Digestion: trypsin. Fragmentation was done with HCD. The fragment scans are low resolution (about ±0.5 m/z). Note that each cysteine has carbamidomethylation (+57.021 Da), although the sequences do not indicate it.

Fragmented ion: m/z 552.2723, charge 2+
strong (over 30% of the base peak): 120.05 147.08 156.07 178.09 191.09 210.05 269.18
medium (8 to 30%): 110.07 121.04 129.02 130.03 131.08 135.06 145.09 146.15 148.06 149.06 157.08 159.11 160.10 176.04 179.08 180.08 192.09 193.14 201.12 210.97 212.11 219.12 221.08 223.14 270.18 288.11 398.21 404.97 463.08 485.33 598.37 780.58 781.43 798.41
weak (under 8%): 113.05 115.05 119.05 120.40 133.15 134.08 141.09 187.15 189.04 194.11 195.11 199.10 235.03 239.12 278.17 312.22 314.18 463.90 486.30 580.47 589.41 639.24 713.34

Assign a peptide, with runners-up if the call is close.
GTFAELSELH (confident, 99%)

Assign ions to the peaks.
156.07 is y1, 269.18 is y2, 398.21 is y3, 485.33 is y4, 598.37 is y5, 798.41 is y7, 159.11 is b2, 580.47 is y5-H2O, 141.09 is b2-H2O, 288.11 is b3-H2O, 131.08 is a2, 278.17 is a3, 110.07 is imm(H), 120.05 is imm(F), 486.30 is y4 13C

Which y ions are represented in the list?
y1, y2, y3, y4, y5 and y7.